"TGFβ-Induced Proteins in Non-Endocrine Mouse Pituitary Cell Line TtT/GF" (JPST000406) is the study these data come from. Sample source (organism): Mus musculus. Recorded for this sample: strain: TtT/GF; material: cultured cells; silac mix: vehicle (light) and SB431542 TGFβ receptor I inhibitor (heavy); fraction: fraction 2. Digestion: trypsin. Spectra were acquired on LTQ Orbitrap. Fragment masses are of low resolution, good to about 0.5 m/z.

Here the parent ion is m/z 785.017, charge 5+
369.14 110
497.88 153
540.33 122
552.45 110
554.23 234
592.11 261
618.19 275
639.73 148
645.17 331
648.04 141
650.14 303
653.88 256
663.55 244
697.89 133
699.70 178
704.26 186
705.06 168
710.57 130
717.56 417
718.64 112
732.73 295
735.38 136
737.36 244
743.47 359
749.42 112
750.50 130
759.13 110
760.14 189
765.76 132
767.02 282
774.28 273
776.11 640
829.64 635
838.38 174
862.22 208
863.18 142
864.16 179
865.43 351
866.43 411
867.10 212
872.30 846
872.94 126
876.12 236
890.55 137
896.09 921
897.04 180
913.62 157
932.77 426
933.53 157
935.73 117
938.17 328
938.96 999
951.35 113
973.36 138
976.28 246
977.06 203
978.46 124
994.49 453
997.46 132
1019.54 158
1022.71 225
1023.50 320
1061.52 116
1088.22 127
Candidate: LHDEEIQELQAQIQEQHVQIDVDVSK(+6.02)PDLTAALR(+6.02)
Certainty: highly likely, 90%
Runners-up: none in contention
PTMs: a heavy SILAC label on K26 and a heavy SILAC label on R34
Chemical formula: C156[13C]12H274N48O59
Calculated mass: 3920.0318 Da
Backbone bonds with an ion: 6 of 33
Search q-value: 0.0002
Species: Mus musculus
Neutral mass: 3920.049 Da
Order taken from the database: L1-I6, Q10-A11, Q12-D23, V24-R34
Annotation: 592.11 -> y11²⁺, 938.96 -> y25³⁺, 737.36 -> b6, 865.43 -> b7, 994.49 -> b8, 497.88 -> b8²⁺, 653.88 -> b11²⁺